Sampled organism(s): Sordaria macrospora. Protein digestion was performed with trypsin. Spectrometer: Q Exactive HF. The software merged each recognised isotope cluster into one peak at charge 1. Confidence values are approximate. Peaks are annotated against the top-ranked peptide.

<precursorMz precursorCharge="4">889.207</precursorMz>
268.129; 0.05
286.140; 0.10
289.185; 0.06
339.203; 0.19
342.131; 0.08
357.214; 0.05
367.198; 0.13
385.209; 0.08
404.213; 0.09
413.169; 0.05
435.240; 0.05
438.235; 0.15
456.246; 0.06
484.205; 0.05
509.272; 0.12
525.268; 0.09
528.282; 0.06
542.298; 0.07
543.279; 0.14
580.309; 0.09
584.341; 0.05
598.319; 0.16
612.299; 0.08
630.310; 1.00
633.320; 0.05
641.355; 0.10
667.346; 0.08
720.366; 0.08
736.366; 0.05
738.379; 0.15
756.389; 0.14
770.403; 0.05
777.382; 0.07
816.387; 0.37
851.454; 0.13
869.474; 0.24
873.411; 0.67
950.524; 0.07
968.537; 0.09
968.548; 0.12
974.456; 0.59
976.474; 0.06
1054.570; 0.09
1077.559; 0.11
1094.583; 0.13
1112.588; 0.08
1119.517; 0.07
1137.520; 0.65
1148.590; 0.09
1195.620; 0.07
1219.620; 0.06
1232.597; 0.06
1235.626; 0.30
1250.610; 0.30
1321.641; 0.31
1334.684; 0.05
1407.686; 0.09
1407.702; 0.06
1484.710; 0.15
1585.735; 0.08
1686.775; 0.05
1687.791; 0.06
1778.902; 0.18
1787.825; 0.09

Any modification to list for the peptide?
No, none to report.

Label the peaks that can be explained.
289.185 -> y3+, 404.213 -> y4+, 630.310 -> y6+, 816.387 -> y7+, 873.411 -> y8+, 974.456 -> y9+, 1137.520 -> y10+, 1250.610 -> y11+, 1321.641 -> y12+, 1484.710 -> y13+, 1585.735 -> y14+, 286.140 -> b3+, 385.209 -> b4+, 456.246 -> b5+, 598.319 -> b7+, 756.389 -> b9+, 869.474 -> b10+, 968.537 -> b11+, 1112.588 -> b13+, 612.299 -> y6-H2O+, 1119.517 -> y10-H2O+, 1232.597 -> y11-H2O+, 268.129 -> b3-H2O+, 367.198 -> b4-H2O+, 438.235 -> b5-H2O+, 509.272 -> b6-H2O+, 580.309 -> b7-H2O+, 667.346 -> b8-H2O+, 738.379 -> b9-H2O+, 851.454 -> b10-H2O+, 950.524 -> b11-H2O+, 1094.583 -> b13-H2O+, 357.214 -> a4+, 342.131 -> int. PED, 413.169 -> int. PEDA, 484.205 -> int. PEDAA

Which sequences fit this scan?
EVGVAAASALVSGLGNLGSITTTYALYTGWPEDAAK
Posterior probability: 0.99

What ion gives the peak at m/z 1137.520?
Assignment for m/z 1137.520: y10+, i.e. the last 10 residues (YTGWPEDAAK), charge 1+.